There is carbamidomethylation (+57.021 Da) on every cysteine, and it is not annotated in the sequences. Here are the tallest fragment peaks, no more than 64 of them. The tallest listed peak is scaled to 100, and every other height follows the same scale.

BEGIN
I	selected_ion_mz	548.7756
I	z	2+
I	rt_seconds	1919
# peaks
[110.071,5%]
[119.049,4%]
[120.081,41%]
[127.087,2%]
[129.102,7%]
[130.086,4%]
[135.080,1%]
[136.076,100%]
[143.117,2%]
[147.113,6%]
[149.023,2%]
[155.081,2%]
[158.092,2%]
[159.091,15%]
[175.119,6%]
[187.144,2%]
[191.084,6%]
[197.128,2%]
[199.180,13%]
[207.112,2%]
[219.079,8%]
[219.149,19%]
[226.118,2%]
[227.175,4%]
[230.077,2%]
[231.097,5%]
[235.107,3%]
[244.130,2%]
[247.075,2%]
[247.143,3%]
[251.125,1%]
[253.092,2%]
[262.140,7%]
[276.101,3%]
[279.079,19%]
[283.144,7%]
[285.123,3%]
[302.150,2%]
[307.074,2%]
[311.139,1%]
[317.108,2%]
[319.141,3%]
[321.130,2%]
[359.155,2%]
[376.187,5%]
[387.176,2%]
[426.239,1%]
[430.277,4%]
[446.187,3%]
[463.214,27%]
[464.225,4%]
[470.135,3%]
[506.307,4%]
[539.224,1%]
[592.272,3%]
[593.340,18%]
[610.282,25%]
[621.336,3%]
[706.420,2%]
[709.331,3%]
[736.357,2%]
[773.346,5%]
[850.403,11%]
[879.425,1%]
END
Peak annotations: 175.119 y(1) +R, 506.307 y(4) +AFI, 621.336 y(5) +D, 736.357 y(6) +D, 850.403 y(7) +N, 247.143 b(2) +FV, 158.092 y(1)-NH3, 219.149 a(2), 120.081 F immonium
Proposed sequence: FVNDDAFIR [0.99]
PTMs: none; Molecular formula: C50H73N13O15; Mass error: +1.6 ppm; Share of listed intensity explained: 20%; Bonds covered: 5 of 8; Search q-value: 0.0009; Protein match: Alpha-1,4 glucan phosphorylase (pygma, A0A1S3L2W8); Position in protein: 525-533; Residues whose order the peaks leave open: F1-V2, A6-I8

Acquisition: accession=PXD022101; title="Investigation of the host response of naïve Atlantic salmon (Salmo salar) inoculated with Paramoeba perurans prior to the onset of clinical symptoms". Sample source (organism): Salmo salar. Sample conditions: material: blood serum. The protease here was trypsin. Instrument: Q Exactive; fragmentation: HCD.